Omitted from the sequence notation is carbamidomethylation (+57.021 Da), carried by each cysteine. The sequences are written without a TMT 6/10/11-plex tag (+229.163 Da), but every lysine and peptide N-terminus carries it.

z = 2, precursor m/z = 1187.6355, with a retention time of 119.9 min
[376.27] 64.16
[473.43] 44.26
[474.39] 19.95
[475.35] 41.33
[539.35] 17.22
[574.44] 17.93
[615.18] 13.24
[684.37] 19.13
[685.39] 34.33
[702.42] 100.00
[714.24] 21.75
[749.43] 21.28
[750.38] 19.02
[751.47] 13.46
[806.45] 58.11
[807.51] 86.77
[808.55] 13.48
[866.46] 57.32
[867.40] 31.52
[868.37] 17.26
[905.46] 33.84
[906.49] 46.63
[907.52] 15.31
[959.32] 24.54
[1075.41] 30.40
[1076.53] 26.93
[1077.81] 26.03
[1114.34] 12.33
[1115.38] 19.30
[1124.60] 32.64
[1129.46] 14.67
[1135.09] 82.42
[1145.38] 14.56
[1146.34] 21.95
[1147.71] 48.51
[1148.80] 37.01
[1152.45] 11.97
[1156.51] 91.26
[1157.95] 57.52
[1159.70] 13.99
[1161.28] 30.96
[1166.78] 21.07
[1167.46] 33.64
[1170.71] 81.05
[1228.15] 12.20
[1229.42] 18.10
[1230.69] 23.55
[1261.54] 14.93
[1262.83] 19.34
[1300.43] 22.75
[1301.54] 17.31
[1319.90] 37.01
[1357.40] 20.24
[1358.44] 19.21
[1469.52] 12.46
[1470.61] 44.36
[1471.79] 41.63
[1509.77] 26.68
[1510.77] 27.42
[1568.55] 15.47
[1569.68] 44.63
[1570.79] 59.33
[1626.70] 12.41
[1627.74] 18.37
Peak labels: 376.27 (y1), 539.35 (y2), 749.43 (y4), 806.45 (y5), 866.46 (b5), 867.40 (b5 M+1), 905.46 (y6), 1075.41 (y8), 1114.34 (b7), 1469.52 (b11), 1568.55 (b12)
First choice: YETQDTFNAGIVGPLYK
ID confidence: very high, 99%
Modified residues: only the fixed ones
Formula: C104[13C]8H170N22[15N]2O32
Monoisotopic mass: 2373.2622 Da
Mass error: -2.4 ppm
Cleavages seen: 8 of 16
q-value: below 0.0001
Protein match: Prominin-1 (Prom1, O54990)
Protein positions: 41-57
Organism: Mus musculus
Neutral mass: 2373.256 Da

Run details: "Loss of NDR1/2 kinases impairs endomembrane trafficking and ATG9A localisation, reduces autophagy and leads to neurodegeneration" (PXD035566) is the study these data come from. Organism: Mus musculus. Conditions of this sample: strain: C57BL/6J background; material: hippocampus; time: postnatal day 20; extract: total proteome (phospho-enrichment flow-through), high-pH reversed-phase fraction; tmt mix: 5 control and 5 Ndr1/2 double knockout hippocampi; fraction: high-pH fraction 4. The protease here was trypsin. For these measurements the instrument was Orbitrap Eclipse and fragmentation was done by CID. The fragment scans are low resolution (about ±0.5 m/z).